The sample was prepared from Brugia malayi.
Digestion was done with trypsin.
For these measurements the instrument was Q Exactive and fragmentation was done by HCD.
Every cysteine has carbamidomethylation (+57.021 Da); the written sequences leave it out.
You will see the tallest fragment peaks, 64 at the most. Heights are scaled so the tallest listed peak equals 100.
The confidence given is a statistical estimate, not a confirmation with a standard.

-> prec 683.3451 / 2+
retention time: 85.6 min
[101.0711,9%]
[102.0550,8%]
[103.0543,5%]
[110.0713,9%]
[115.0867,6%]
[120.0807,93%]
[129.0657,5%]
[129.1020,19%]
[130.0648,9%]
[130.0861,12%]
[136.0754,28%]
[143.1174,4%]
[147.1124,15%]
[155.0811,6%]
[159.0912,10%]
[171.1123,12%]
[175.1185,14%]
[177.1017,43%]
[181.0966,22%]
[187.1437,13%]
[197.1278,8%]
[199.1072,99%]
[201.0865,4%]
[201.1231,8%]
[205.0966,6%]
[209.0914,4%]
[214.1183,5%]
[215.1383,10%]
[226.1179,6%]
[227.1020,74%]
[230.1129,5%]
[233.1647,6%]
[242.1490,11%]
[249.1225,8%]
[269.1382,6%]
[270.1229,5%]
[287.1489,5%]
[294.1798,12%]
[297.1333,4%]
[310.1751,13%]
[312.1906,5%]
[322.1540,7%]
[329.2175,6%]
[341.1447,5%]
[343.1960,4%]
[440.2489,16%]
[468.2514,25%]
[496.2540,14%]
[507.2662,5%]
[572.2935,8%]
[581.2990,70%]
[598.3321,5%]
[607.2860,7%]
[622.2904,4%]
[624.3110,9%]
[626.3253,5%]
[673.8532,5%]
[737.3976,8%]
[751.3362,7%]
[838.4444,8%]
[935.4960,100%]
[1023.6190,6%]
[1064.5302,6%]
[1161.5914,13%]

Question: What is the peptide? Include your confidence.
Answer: GFPEPTIQWYK - secure

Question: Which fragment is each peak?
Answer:
y(1) +K: 147.1124
y(2) +Y: 310.1751
y(3) +W: 496.2540
y(4) +Q: 624.3110
y(5) +I: 737.3976
y(6) +T: 838.4444
y(7) +P: 935.4960
y(7)(2+): 468.2514
y(8) +E: 1064.5302
y(9) +P: 1161.5914
y(9)(2+): 581.2990
b(2) +GF: 205.0966
y(1)-H2O: 129.1020
y(1)-NH3: 130.0861
y(4)-NH3: 607.2860
y(9)-H2O(2+): 572.2935
a(2): 177.1017
internal PT-CO: 171.1123
internal PT-H2O: 181.0966
internal TI-CO: 187.1437
internal TI-H2O: 197.1278
internal PT: 199.1072
internal PE-H2O: 209.0914
internal TI: 215.1383
internal PE: 227.1020
internal IQ: 242.1490
internal PTI-H2O: 294.1798
internal PTI: 312.1906
internal TIQ: 343.1960
internal PTIQ: 440.2489
internal PTIQW: 626.3253
imm(Q): 101.0711
imm(E): 102.0550
imm(F): 120.0807
imm(Y): 136.0754
imm(W): 159.0912